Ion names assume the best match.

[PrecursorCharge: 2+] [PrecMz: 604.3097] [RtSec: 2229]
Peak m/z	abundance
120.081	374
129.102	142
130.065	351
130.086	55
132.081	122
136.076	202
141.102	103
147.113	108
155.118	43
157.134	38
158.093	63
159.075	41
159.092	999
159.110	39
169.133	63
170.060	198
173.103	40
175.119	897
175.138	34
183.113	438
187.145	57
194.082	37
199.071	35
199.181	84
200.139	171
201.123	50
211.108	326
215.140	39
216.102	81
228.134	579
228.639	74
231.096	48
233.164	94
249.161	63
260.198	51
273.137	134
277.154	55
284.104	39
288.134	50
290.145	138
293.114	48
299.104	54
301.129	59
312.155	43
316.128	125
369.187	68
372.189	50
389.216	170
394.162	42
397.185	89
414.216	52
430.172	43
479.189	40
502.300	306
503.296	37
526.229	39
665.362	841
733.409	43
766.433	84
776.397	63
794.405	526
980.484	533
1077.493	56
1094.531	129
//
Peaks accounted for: [(175.119, "y1 +R"), (290.145, "y2 +D"), (389.216, "y3 +V"), (502.300, "y4 +L"), (665.362, "y5 +Y"), (794.405, "y6 +E"), (980.484, "y7 +W"), (1094.531, "y8 +N"), (228.134, "b2 +LN"), (414.216, "b3 +W"), (158.093, "y1-NH3"), (372.189, "y3-NH3"), (776.397, "y6-H2O"), (1077.493, "y8-NH3"), (211.108, "b2-NH3"), (397.185, "b3-NH3"), (526.229, "b4-NH3"), (200.139, "a2"), (249.161, "internal YL-CO"), (273.137, "internal NW-CO"), (277.154, "internal YL"), (288.134, "internal WE-CO"), (293.114, "internal EY"), (301.129, "internal NW"), (316.128, "internal WE"), (430.172, "internal NWE"), (136.076, "imm. Y"), (159.092, "imm. W")]
Interpretation: LNWEYLVDR
Match confidence: 99%
Theoretical neutral mass: 1206.6033 Da
Matched intensity: 67%
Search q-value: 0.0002
Taxon: Gallus gallus
Observed mass: 1206.605 Da
Residues the ladder does not order: none

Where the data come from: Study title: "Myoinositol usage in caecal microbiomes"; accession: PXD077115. The sample was taken from Gallus gallus. The sample: material: enrichment culture cell pellet from caecal digesta; treatment: 13C-labelled myo-inositol, 1 mM; dose: 1 mM; time: 8 hour incubation; medium: anaerobic minimal medium, 39 °C. The protease used was trypsin. Spectra from Q Exactive HF, fragmentation method HCD.